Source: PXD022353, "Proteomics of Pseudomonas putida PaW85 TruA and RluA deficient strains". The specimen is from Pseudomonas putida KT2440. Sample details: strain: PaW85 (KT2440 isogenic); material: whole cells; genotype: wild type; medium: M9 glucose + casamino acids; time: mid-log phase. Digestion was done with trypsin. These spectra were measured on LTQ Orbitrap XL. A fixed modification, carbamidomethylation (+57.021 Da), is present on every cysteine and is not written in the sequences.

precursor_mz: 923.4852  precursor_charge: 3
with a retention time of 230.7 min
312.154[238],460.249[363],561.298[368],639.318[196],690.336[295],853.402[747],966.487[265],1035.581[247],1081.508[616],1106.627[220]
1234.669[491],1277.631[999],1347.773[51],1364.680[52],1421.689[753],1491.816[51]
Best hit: IAIMHLGWIAQIGSPVDIYETPTSR
Certainty: 99%
Mods: none
Elemental formula: C126H198N32O36S
Mass error: -1.1 ppm
Bond coverage: 12 of 24
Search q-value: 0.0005
Protein's organism: Pseudomonas putida
Measured neutral mass: 2767.434 Da
Order taken from the database: I1-I9, P15-V16, P22-R25
Fragment matches:
312.15 int PVD
460.25 y4
561.30 y5
639.32 y11^2+
690.34 y6
853.40 y7
966.49 y8
1035.58 b9
1081.51 y9
1106.63 b10
1234.67 b11
1277.63 y11
1347.77 b12
1364.68 y12
1421.69 y13
1491.82 b14